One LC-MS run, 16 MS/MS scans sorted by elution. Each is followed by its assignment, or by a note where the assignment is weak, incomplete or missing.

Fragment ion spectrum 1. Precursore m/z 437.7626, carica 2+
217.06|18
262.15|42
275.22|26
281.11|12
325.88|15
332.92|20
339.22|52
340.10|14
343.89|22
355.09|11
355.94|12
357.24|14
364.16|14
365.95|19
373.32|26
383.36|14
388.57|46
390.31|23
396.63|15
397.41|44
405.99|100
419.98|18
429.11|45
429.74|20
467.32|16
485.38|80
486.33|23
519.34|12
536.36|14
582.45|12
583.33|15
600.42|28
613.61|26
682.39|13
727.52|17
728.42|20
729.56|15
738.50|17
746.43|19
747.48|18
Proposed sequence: M(ox)NKPLKK (95%)
Matched intensity: 36%
Peaks accounted for: 275.22 y2 | 485.38 y4 | 613.61 y5 | 727.52 y6 | 262.15 b2 | 390.31 b3 | 600.42 b5 | 728.42 b6 | 582.45 b5-18 | 583.33 b5-17 | 429.11 prec-18^2 | 486.33 y4+i

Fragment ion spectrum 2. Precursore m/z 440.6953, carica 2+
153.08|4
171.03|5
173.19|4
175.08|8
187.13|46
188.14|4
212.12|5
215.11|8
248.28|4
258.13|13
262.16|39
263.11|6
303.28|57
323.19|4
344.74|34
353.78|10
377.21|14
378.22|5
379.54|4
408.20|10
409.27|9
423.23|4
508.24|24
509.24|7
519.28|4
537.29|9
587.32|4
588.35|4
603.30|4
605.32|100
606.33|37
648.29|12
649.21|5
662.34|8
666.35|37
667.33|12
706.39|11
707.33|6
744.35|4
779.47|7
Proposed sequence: SSTPMDSR (98%)
Matched intensity: 58%
Peaks accounted for: 262.16 y2 | 377.21 y3 | 508.24 y4 | 605.32 y5 | 303.28 y5^2 | 706.39 y6 | 353.78 y6^2 | 587.32 y5-18 | 588.35 y5-17 | 258.13 b3-18 | 248.28 a3 | 175.08 b2 or y1 | 378.22 y3+i | 509.24 y4+i | 606.33 y5+i | 707.33 y6+i

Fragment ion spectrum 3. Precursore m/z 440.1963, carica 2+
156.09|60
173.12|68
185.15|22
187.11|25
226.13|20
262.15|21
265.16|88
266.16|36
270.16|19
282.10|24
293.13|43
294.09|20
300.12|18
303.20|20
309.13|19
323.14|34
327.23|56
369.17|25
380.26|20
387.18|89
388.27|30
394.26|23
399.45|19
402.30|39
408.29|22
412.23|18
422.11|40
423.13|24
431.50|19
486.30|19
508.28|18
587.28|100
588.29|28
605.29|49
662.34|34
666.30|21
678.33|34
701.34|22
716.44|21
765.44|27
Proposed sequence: YETVSGSH (95%)
Matched intensity: 45%
Peaks accounted for: 156.09 y1 | 300.12 y3 | 387.18 y4 | 486.30 y5 | 587.28 y6 | 716.44 y7 | 293.13 b2 | 394.26 b3 | 226.13 y2-17 | 282.10 y3-18 | 369.17 y4-18 | 265.16 a2 | 431.50 prec-18^2 | 388.27 y4+i | 588.29 y6+i

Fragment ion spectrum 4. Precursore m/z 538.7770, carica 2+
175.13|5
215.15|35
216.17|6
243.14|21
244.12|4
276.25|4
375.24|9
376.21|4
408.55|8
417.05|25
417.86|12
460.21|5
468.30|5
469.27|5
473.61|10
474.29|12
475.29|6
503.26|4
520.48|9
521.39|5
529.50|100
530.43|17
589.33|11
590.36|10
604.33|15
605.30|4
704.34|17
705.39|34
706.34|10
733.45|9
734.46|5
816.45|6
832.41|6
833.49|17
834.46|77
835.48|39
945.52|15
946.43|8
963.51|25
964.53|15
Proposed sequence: IETETQVEK (98%)
Matched intensity: 61%
Peaks accounted for: 276.25 y2 | 375.24 y3 | 503.26 y4 | 604.33 y5 | 733.45 y6 | 834.46 y7 | 963.51 y8 | 243.14 b2 | 816.45 y7-18 | 945.52 y8-18 | 215.15 a2 | 529.50 prec-18^2 | 605.30 y5+i | 734.46 y6+i | 835.48 y7+i | 964.53 y8+i

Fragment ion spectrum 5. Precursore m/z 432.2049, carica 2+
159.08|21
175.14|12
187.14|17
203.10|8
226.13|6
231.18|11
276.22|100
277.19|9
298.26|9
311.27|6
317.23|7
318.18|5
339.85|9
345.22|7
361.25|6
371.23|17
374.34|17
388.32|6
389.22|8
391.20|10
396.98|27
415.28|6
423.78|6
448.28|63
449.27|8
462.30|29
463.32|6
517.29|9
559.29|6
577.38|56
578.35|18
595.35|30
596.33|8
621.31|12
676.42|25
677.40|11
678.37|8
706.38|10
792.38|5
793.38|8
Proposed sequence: unassigned

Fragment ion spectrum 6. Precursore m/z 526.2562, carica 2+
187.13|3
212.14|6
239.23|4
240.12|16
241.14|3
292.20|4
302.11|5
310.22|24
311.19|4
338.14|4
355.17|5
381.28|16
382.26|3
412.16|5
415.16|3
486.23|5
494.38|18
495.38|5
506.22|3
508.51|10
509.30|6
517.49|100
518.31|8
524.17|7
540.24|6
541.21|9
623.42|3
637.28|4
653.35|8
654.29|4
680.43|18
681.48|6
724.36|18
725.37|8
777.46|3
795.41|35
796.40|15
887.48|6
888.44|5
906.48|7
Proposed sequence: QQDGELAYK (99%)
Matched intensity: 79%
Peaks accounted for: 310.22 y2 | 381.28 y3 | 494.38 y4 | 623.42 y5 | 680.43 y6 | 795.41 y7 | 292.20 y2-18 | 777.46 y7-18 | 906.48 y8-17 | 239.23 b2-18 | 240.12 b2-17 | 355.17 b3-17 | 412.16 b4-17 | 540.24 b5-18 | 541.21 b5-17 | 653.35 b6-18 | 724.36 b7-18 | 887.48 b8-18 | 517.49 prec-18^2 | 382.26 y3+i | 495.38 y4+i | 681.48 y6+i | 796.40 y7+i

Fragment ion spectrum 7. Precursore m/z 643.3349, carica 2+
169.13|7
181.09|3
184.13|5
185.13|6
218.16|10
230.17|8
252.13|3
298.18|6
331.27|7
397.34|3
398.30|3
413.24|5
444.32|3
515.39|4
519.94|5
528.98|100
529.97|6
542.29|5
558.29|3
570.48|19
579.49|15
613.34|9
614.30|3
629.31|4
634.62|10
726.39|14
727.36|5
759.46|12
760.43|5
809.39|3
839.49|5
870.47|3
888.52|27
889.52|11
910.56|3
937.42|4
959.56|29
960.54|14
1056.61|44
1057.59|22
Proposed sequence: GATPAEDEALIAK (99%)
Matched intensity: 77%
Peaks accounted for: 218.16 y2 | 331.27 y3 | 444.32 y4 | 515.39 y5 | 759.46 y7 | 888.52 y8 | 959.56 y9 | 1056.61 y10 | 528.98 y10^2 | 579.49 y11^2 | 230.17 b3 | 398.30 b5 | 870.47 y8-18 | 570.48 y11-18^2 | 937.42 b10-18 | 634.62 prec-18^2 | 760.43 y7+i | 889.52 y8+i | 960.54 y9+i | 1057.59 y10+i

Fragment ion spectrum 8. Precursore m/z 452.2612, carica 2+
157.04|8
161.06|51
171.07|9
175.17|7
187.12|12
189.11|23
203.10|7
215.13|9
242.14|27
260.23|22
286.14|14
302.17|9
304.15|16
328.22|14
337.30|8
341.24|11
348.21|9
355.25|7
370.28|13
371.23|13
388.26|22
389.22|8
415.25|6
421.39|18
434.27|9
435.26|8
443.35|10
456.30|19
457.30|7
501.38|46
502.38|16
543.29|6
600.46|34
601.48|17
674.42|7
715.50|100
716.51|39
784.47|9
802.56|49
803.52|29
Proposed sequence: TSDVLQIK (98%)
Matched intensity: 76%
Peaks accounted for: 260.23 y2 | 388.26 y3 | 501.38 y4 | 600.46 y5 | 715.50 y6 | 802.56 y7 | 189.11 b2 | 304.15 b3 | 242.14 y2-18 | 370.28 y3-18 | 371.23 y3-17 | 784.47 y7-18 | 171.07 b2-18 | 286.14 b3-18 | 161.06 a2 | 443.35 prec-18^2 | 389.22 y3+i | 502.38 y4+i | 601.48 y5+i | 716.51 y6+i | 803.52 y7+i

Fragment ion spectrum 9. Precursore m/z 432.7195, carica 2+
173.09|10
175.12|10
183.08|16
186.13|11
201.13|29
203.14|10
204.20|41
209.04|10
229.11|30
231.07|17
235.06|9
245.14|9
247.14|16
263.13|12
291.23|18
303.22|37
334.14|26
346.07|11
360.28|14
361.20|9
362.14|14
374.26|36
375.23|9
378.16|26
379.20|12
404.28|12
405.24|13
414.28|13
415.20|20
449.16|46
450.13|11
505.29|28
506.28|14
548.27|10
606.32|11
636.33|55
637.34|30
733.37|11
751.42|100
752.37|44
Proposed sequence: IDMMAVGK (98%)
Matched intensity: 55%
Peaks accounted for: 204.20 y2 | 303.22 y3 | 374.26 y4 | 505.29 y5 | 636.33 y6 | 751.42 y7 | 229.11 b2 | 360.28 b3 | 186.13 y2-18 | 733.37 y7-18 | 201.13 a2 | 375.23 y4+i | 637.34 y6+i | 752.37 y7+i

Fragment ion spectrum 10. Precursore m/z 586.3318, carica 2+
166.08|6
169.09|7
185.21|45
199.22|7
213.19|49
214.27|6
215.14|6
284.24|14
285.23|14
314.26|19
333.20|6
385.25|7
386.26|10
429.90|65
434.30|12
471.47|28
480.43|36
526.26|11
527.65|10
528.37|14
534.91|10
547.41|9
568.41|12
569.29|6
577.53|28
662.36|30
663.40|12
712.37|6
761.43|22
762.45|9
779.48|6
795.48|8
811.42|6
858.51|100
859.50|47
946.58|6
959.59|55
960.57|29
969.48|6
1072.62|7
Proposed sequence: VLTPVDLTGEK (99%)
Matched intensity: 77%
Peaks accounted for: 333.20 y3 | 434.30 y4 | 547.41 y5 | 662.36 y6 | 761.43 y7 | 858.51 y8 | 429.90 y8^2 | 959.59 y9 | 480.43 y9^2 | 1072.62 y10 | 213.19 b2 | 314.26 b3 | 471.47 y9-18^2 | 185.21 a2 | 577.53 prec-18^2 | 663.40 y6+i | 762.45 y7+i | 859.50 y8+i | 960.57 y9+i

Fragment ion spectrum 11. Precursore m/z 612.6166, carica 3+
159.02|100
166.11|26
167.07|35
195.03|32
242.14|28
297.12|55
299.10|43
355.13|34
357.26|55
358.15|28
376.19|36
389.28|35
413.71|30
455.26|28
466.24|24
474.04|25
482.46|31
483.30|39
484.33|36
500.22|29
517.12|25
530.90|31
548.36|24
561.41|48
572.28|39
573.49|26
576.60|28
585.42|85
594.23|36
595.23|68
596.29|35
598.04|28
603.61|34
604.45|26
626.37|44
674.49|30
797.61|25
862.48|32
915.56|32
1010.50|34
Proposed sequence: unidentified

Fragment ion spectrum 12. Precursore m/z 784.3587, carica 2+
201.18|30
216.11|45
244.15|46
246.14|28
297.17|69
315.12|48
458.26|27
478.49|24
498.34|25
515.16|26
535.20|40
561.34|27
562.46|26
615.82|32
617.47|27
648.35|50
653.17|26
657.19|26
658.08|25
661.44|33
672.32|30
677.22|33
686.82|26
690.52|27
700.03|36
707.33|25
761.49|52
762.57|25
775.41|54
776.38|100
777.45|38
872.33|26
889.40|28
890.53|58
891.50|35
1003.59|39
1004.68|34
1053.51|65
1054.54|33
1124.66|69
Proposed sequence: EANEAYEILSDADK (99%)
Matched intensity: 45%
Peaks accounted for: 535.20 y5 | 648.35 y6 | 761.49 y7 | 890.53 y8 | 1053.51 y9 | 1124.66 y10 | 201.18 b2 | 315.12 b3 | 515.16 b5 | 297.17 b3-18 | 498.34 b5-17 | 775.41 prec-18^2 | 762.57 y7+i | 891.50 y8+i | 1054.54 y9+i

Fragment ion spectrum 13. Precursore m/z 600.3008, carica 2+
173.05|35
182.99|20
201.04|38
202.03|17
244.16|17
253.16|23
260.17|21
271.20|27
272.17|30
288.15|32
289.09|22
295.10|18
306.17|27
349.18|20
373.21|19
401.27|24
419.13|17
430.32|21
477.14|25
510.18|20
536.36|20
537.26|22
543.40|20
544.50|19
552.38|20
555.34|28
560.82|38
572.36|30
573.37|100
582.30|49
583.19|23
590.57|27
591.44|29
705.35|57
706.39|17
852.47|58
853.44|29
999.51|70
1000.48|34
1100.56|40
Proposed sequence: VTFFDIQSDK (99%)
Matched intensity: 42%
Peaks accounted for: 349.18 y3 | 705.35 y6 | 852.47 y7 | 999.51 y8 | 1100.56 y9 | 201.04 b2 | 244.16 y2-18 | 572.36 y5-18 | 173.05 a2 | 477.14 y4 or b4-18 | 591.44 prec-18^2 | 706.39 y6+i | 853.44 y7+i | 1000.48 y8+i

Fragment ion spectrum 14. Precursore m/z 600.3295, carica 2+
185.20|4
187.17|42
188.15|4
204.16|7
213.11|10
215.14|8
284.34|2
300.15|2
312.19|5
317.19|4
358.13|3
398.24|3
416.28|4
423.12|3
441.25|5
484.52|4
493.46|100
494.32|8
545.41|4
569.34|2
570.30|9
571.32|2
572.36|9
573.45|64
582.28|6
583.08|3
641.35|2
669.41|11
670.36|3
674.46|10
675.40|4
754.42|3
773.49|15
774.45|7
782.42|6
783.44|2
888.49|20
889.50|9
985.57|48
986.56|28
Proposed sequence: TLPDVEEVLGK (99%)
Matched intensity: 66%
Peaks accounted for: 204.16 y2 | 317.19 y3 | 416.28 y4 | 545.41 y5 | 674.46 y6 | 773.49 y7 | 888.49 y8 | 985.57 y9 | 493.46 y9^2 | 215.14 b2 | 312.19 b3 | 300.15 y3-17 | 398.24 y4-18 | 187.17 a2 | 284.34 a3 | 675.40 y6+i | 774.45 y7+i | 889.50 y8+i | 986.56 y9+i

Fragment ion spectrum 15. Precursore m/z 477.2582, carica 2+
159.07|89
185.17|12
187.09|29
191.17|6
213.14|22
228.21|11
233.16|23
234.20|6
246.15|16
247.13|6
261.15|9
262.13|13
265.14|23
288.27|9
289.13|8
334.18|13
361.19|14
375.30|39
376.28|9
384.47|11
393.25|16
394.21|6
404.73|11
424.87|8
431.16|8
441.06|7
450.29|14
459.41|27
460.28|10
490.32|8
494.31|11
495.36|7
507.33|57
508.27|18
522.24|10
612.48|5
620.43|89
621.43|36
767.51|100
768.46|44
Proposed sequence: DAFLNFVK (90%)
Matched intensity: 68%
Peaks accounted for: 246.15 y2 | 393.25 y3 | 507.33 y4 | 620.43 y5 | 767.51 y6 | 384.47 y6^2 | 187.09 b2 | 334.18 b3 | 228.21 y2-18 | 375.30 y3-18 | 490.32 y4-17 | 159.07 a2 | 394.21 y3+i | 508.27 y4+i | 621.43 y5+i | 768.46 y6+i

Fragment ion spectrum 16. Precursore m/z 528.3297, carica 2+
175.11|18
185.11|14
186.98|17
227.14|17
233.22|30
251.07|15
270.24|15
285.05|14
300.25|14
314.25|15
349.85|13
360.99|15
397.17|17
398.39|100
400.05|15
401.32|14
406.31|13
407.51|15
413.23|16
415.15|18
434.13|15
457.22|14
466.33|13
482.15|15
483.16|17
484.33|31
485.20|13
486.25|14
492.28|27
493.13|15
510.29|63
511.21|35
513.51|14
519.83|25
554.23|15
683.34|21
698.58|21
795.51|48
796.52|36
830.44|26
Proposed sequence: no confident match

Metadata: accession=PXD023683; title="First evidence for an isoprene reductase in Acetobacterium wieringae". Conditions of this sample: organism: enrichment culture (Acetobacterium wieringae and Comamonas sp.); material: cells; medium: H2/bicarbonate minimal medium; treatment: isoprene; time: 10 days. The enzyme used for digestion was trypsin. Run on Orbitrap Fusion Lumos, fragmented with HCD. MS2 resolution: low (0.5 m/z tolerance).